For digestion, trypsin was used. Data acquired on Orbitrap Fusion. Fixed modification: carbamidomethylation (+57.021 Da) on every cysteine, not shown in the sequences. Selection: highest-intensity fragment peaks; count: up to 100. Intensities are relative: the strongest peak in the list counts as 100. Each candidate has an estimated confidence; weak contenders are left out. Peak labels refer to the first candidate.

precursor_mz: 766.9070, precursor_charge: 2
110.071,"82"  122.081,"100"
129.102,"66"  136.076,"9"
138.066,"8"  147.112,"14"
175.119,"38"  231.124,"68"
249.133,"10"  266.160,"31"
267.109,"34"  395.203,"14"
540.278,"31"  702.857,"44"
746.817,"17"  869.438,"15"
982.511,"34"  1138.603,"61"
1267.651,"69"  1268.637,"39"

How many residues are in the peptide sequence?
13 residues.

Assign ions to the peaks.
imm H at 110.071, y11 at 1267.651, y10 at 1138.603, y12++ at 702.857, y1 at 175.119, y8 at 982.511, internal HE at 267.109, b2 at 266.160, y4 at 540.278, y7 at 869.438, b3 at 395.203, b2-NH3 at 249.133, imm Y at 136.076

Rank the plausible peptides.
KHEGVLLTDTTYR 0.99

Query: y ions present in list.
y1, y4, y7, y8, y10, y11 and y12.

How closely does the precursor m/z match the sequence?
The error is 0.0 ppm relative to the theoretical m/z of 766.9070.

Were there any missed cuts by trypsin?
The enzyme failed to cut after K1, giving a count of 1.